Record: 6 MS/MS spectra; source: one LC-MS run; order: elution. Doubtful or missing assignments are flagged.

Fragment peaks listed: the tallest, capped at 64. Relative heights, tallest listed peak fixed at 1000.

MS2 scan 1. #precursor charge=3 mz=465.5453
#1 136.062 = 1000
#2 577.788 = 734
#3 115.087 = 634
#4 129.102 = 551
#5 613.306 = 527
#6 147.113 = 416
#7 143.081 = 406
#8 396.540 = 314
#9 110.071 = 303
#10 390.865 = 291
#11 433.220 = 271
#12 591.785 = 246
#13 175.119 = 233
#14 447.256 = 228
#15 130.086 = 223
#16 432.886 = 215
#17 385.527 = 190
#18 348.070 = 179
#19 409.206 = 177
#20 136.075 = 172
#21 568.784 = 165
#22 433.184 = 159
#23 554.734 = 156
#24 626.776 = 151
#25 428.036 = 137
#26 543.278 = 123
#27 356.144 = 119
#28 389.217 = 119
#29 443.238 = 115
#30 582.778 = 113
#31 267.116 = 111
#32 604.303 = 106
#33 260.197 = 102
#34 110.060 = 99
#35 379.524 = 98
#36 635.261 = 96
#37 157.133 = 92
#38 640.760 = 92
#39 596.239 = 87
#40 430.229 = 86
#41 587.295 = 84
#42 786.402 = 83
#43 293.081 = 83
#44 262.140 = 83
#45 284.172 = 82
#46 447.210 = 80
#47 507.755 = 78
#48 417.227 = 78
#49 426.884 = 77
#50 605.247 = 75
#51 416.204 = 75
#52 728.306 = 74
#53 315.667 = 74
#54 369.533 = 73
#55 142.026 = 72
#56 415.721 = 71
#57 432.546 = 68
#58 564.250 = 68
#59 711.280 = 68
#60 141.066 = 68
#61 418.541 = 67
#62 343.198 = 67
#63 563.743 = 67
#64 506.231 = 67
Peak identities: 147.113 [y1], 284.172 [y2], 786.402 [y6], 443.238 [y7++], 507.755 [y8++], 543.278 [y9++], 626.776 [y10++], 143.081 [b2], 129.102 [y1-H2O], 130.086 [y1-NH3], 577.788 [y10-H3PO4++], 613.306 [y11-H3PO4++], 115.087 [a2], 432.886 [p-H3PO4+++], 110.071 [imm H], 433.220 [p-H3PO4+++ isotope]
First choice: AAS(ph)AEVHEHVHK
Posterior probability: 0.99
Protein match: Copper chaperone PCu(A)C (PA3785, Q9HXL0)

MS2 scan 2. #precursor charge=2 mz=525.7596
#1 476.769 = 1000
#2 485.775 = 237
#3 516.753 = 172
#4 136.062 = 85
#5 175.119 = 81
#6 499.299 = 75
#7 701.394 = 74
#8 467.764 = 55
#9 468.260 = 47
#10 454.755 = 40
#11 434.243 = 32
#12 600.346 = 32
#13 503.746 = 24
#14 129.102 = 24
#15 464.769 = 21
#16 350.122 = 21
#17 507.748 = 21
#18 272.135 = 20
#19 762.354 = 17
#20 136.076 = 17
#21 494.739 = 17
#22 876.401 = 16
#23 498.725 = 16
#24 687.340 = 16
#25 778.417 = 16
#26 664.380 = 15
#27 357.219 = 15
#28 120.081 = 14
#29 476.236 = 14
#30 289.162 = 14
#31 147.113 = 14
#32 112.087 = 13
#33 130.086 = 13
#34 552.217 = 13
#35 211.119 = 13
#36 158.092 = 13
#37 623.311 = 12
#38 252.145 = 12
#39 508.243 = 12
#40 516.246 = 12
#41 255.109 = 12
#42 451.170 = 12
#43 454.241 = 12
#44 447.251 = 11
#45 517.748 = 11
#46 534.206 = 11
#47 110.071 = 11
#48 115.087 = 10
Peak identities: 175.119 [y1], 289.162 [y2], 499.299 [y4], 600.346 [y5], 451.170 [b3], 552.217 [b4], 762.354 [b6], 876.401 [b7], 158.092 [y1-NH3], 272.135 [y2-NH3], 252.145 [b2-H2O], 454.241 [b4-H3PO4], 534.206 [b4-H2O], 664.380 [b6-H3PO4], 778.417 [b7-H3PO4], 476.769 [p-H3PO4++], 516.753 [p-H2O++], 112.087 [imm R-NH3]
First choice: (ac)-ART(ph)TPINR
Posterior probability: 0.50

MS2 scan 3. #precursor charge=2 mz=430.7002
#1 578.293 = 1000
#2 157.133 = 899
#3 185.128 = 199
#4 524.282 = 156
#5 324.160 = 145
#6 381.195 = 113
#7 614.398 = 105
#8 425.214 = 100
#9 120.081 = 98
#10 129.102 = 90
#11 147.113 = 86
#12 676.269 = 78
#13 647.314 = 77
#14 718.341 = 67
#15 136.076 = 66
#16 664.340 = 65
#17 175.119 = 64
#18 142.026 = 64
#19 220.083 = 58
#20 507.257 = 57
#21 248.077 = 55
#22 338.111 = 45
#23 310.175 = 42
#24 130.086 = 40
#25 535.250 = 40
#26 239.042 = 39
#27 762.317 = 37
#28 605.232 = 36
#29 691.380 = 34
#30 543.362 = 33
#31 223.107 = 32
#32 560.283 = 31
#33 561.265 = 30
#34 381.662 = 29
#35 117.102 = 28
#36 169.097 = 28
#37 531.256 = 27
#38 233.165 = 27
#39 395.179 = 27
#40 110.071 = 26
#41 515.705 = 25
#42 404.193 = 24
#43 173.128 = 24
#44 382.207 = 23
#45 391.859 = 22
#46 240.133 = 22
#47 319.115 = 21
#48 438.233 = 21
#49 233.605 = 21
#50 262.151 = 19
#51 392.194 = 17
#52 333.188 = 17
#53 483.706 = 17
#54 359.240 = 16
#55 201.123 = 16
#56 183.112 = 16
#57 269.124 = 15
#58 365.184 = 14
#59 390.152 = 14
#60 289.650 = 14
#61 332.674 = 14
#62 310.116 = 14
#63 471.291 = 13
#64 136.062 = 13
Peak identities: 147.113 [y1], 310.175 [y2], 438.233 [y4], 605.232 [y5], 676.269 [y6], 395.179 [y7++], 185.128 [b2], 129.102 [y1-H2O], 130.086 [y1-NH3], 507.257 [y5-H3PO4], 578.293 [y6-H3PO4], 289.650 [y6-H3PO4++], 691.380 [y7-H3PO4], 382.207 [b5-H3PO4], 157.133 [a2], 239.042 [int. AS(ph)], 136.076 [imm Y]
First choice: AIAS(ph)GAYK
Posterior probability: 0.98
Protein match: Spermidine/putrescine import ATP-binding protein PotA (spuF, Q9I6I9)

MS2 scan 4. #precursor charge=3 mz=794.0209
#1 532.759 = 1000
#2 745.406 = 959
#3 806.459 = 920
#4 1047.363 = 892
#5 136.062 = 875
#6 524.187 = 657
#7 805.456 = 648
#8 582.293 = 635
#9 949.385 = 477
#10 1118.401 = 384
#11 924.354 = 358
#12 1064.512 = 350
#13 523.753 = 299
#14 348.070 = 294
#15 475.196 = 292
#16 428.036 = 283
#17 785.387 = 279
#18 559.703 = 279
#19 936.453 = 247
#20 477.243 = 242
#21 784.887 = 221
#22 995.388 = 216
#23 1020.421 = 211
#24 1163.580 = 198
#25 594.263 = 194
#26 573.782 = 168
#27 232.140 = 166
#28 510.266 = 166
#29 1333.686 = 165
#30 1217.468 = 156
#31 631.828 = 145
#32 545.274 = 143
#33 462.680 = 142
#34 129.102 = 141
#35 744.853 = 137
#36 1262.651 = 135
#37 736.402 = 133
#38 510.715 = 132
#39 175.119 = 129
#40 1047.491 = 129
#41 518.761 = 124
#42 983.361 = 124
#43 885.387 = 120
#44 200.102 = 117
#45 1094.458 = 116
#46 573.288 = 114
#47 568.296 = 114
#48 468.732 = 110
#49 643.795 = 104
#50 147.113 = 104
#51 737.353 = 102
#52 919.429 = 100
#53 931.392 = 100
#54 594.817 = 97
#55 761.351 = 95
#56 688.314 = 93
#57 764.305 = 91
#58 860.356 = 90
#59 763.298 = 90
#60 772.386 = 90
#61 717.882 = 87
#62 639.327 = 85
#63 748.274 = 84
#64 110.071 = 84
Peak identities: nothing assigned
First choice: unidentified

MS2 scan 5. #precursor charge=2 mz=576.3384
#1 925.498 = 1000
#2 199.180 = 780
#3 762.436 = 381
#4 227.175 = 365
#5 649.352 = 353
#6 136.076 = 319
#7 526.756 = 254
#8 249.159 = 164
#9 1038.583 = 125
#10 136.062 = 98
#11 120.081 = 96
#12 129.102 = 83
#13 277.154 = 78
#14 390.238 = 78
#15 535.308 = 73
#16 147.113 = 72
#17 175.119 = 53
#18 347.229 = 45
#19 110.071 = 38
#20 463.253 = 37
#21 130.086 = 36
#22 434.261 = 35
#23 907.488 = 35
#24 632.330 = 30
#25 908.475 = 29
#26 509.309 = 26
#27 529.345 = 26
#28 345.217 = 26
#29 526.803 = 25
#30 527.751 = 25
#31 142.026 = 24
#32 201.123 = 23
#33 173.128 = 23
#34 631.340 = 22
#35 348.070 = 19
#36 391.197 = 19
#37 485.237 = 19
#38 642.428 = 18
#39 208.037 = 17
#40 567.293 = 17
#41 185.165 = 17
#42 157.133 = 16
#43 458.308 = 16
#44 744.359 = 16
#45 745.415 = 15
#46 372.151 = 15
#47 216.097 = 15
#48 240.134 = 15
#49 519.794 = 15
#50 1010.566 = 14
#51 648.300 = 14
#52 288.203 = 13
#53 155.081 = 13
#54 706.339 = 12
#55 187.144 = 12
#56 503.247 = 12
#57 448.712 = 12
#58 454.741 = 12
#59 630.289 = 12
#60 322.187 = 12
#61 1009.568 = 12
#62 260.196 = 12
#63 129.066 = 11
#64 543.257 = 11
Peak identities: 147.113 [y1], 260.196 [y2], 347.229 [y3], 434.261 [y4], 535.308 [y5], 649.352 [y6], 762.436 [y7], 925.498 [y8], 463.253 [y8++], 1038.583 [y9], 519.794 [y9++], 227.175 [b2], 390.238 [b3], 129.102 [y1-H2O], 130.086 [y1-NH3], 631.340 [y6-H2O], 632.330 [y6-NH3], 745.415 [y7-NH3], 907.488 [y8-H2O], 908.475 [y8-NH3], 454.741 [y8-NH3++], 199.180 [a2], 173.128 [int. SI-CO], 201.123 [int. SI], 216.097 [int. NT], 249.159 [int. LY-CO], 277.154 [int. LY], 391.197 [int. YLN], 136.076 [imm Y]
First choice: LLYLNTSSIK
Posterior probability: 0.99
Protein match: Uncharacterized protein PA14_02130 (PA14_02130, Q02UQ8)

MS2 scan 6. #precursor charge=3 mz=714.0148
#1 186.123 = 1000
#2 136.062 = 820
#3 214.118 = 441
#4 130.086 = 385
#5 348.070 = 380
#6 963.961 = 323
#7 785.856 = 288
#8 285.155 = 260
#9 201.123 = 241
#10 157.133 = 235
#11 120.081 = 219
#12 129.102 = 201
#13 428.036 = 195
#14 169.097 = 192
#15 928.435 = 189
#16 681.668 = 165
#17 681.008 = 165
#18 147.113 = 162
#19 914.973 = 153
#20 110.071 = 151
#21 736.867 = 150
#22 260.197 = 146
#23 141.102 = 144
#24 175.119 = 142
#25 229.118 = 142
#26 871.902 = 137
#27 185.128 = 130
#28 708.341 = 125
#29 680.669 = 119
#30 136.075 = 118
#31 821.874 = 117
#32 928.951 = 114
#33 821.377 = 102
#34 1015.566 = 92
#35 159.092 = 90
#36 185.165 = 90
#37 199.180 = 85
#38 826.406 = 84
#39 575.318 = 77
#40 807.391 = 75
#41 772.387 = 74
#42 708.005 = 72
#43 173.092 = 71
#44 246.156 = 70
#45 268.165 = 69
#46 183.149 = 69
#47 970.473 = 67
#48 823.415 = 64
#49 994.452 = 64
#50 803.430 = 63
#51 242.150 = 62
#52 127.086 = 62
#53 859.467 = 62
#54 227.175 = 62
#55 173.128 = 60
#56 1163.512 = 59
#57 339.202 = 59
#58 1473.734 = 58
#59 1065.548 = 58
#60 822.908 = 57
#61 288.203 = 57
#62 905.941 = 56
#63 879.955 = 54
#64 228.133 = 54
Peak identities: 147.113 [y1], 260.197 [y2], 575.318 [y4], 859.467 [y7], 1163.512 [y9], 785.856 [y12++], 821.377 [y13++], 871.902 [y14++], 928.435 [y15++], 963.961 [y16++], 214.118 [b2], 285.155 [b3], 129.102 [y1-H2O], 130.086 [y1-NH3], 1065.548 [y9-H3PO4], 736.867 [y12-H3PO4++], 772.387 [y13-H3PO4++], 822.908 [y14-H3PO4++], 914.973 [y16-H3PO4++], 186.123 [a2], 708.005 [p-H2O+++], 708.341 [p-NH3+++], 141.102 [int. AP-CO], 157.133 [int. AL-CO], 169.097 [int. AP], 173.092 [int. TA], 185.128 [int. AL], 228.133 [int. QV], 110.071 [imm H], 120.081 [imm F], 136.075 [imm Y], 159.092 [imm W], 821.874 [y13++ isotope], 823.415 [y14-H3PO4++ isotope]
First choice: NVALTAPYFHS(ph)GQVWELK
Posterior probability: 0.99
Protein match: Cytochrome c551 peroxidase (ccpA, P14532)

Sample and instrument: Source organism: Pseudomonas aeruginosa PAO1. LB cultures with L-arabinose induction; urea lysis, trypsin digestion, reduction/alkylation, phosphopeptide enrichment; nano-LC (EASY-nLC 1000, 15 cm C18) with data-dependent MS/MS on Q Exactive Plus/HF; MaxQuant search. Sample details: strain: PAO1; genotype: overexpression of pfkA-pfkB-pfpC (KKP) from pHERD20T; treatment: L-arabinose induction; medium: LB with ampicillin. Protease for the digest: trypsin. Fragmentation by HCD; spectra measured on Q Exactive HF.